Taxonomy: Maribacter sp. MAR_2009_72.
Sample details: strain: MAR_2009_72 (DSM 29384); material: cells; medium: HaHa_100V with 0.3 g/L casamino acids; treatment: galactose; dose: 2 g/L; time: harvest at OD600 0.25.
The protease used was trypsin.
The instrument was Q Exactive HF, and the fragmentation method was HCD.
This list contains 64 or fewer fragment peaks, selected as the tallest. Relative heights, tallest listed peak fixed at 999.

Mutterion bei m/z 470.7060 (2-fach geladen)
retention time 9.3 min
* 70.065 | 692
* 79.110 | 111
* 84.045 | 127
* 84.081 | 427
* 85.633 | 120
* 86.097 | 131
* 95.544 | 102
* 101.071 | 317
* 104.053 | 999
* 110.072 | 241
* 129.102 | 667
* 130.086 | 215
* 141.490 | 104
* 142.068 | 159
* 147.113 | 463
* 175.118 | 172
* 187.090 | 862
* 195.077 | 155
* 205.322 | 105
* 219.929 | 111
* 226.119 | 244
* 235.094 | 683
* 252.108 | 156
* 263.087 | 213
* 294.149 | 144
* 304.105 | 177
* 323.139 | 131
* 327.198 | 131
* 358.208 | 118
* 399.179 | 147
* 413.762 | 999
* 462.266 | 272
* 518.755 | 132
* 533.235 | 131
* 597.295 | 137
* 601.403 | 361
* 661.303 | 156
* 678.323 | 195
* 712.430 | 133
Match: MMQQQM[Oxidation]K (fairly high)
Modified residues: oxidation on M6
Matched intensity: 44%
Bond coverage: 3 of 6
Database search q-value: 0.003
Order not shown by the fragments: none
Peak annotations: [(84.045, "Imm-Q-17"), (84.081, "Imm-K-17"), (101.071, "Imm-Q"), (104.053, "Imm-M"), (129.102, "y_1-18"), (130.086, "y_1-17"), (147.113, "y_1"), (235.094, "a_2"), (263.087, "b_2"), (294.149, "y_2"), (358.208, "y_3-64"), (533.235, "y_4-17"), (661.303, "y_5-17"), (678.323, "y_5")]